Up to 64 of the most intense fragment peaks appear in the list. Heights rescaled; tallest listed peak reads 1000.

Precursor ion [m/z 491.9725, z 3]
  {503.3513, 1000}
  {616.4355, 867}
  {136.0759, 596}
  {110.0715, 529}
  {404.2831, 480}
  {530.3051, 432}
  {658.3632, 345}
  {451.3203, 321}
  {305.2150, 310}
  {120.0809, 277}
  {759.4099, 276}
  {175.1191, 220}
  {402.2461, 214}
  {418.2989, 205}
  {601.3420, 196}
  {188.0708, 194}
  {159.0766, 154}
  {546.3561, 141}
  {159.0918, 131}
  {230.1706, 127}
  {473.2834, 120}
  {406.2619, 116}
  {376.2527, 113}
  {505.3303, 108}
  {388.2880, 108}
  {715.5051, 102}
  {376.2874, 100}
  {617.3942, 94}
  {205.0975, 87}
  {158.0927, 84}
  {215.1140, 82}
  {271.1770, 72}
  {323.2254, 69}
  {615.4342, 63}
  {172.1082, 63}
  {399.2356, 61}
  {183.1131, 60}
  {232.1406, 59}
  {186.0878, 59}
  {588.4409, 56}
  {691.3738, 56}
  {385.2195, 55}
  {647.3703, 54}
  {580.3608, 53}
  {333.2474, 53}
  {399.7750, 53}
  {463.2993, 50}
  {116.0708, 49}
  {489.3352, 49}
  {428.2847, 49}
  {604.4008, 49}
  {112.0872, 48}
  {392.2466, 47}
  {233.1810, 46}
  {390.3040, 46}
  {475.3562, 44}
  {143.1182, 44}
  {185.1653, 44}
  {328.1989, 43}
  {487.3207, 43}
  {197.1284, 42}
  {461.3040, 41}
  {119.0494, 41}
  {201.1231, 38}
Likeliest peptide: [TMTpro]-VVLVTGAGAGLGR (prob. 0.99)
Precursor mass error: -2.9 ppm
Share of listed intensity explained: 55%
Bonds covered: 11 of 12
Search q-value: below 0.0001
From protein: Peroxisomal multifunctional enzyme type 2 (HSD17B4, P51659)
Location: 11-23
Order not shown by the fragments: G10-L11
Peak identities:
  {503.3513, 1000} = b2
  {616.4355, 867} = b3
  {136.0759, 596} = unknown
  {110.0715, 529} = unknown
  {404.2831, 480} = b1
  {530.3051, 432} = y6
  {658.3632, 345} = y8
  {451.3203, 321} = unknown
  {305.2150, 310} = cleaved tag
  {120.0809, 277} = unknown
  {759.4099, 276} = y9
  {175.1191, 220} = y1
  {402.2461, 214} = y4
  {418.2989, 205} = unknown
  {601.3420, 196} = y7
  {188.0708, 194} = unknown
  {159.0766, 154} = int(TG)
  {546.3561, 141} = unknown
  {159.0918, 131} = unknown
  {230.1706, 127} = unknown
  {473.2834, 120} = y5
  {406.2619, 116} = unknown
  {376.2527, 113} = unknown
  {505.3303, 108} = unknown
  {388.2880, 108} = unknown
  {715.5051, 102} = b4
  {376.2874, 100} = a1
  {617.3942, 94} = unknown
  {205.0975, 87} = unknown
  {158.0927, 84} = y1-NH3
  {215.1140, 82} = y2-NH3
  {271.1770, 72} = unknown
  {323.2254, 69} = unknown
  {615.4342, 63} = unknown
  {172.1082, 63} = unknown
  {399.2356, 61} = unknown
  {183.1131, 60} = int(VT-H2O)
  {232.1406, 59} = y2
  {186.0878, 59} = int(GAG)
  {588.4409, 56} = a3
  {691.3738, 56} = unknown
  {385.2195, 55} = y4-NH3
  {647.3703, 54} = unknown
  {580.3608, 53} = unknown
  {333.2474, 53} = unknown
  {399.7750, 53} = unknown
  {463.2993, 50} = unknown
  {116.0708, 49} = unknown
  {489.3352, 49} = unknown
  {428.2847, 49} = unknown
  {604.4008, 49} = unknown
  {112.0872, 48} = imm R-NH3
  {392.2466, 47} = unknown
  {233.1810, 46} = unknown
  {390.3040, 46} = unknown
  {475.3562, 44} = a2
  {143.1182, 44} = unknown
  {185.1653, 44} = unknown
  {328.1989, 43} = y3-NH3
  {487.3207, 43} = unknown
  {197.1284, 42} = unknown
  {461.3040, 41} = unknown
  {119.0494, 41} = unknown
  {201.1231, 38} = int(VT)

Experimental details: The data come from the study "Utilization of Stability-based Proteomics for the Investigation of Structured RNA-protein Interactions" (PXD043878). Sample origin: Homo sapiens. Conditions of this sample: strain: LNCaP; material: nuclear lysate. Peptides were produced with trypsin as the protease. The fragmentation method was HCD, and the measurements were made on Orbitrap Exploris 480.